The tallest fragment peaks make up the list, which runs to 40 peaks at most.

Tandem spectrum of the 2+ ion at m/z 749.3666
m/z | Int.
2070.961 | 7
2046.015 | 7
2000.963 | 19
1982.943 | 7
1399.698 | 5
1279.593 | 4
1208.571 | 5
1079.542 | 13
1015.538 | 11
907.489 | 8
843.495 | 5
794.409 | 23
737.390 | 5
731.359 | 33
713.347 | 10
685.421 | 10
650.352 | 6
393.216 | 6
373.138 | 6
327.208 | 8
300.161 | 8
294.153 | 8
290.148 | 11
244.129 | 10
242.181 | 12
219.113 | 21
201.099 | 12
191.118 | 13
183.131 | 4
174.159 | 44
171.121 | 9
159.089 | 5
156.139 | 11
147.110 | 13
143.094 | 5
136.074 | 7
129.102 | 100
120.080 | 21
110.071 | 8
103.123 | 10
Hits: {"FAAEGDIGSGSIVM[+15.9949]K": 0.99}
Modifications: oxidation on M14
Theoretical neutral mass: 1496.7181 Da
Explained intensity: 52%
Bond coverage: 9 of 14
Observed mass: 1496.719 Da
Interpreted peaks: y1-H2O at 129.102, y8 at 794.409, F immonium at 120.080, b2 at 219.113, a2 at 191.118, y11 at 1079.542, b2-H2O at 201.099, b3 at 290.148, y11-CH4SO at 1015.538, y2 at 294.153, y9 at 907.489, int. AEGD at 373.138, y6 at 650.352, y3 at 393.216, y7 at 737.390, y9-CH4SO at 843.495, y12 at 1208.571

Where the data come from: Protease: trypsin.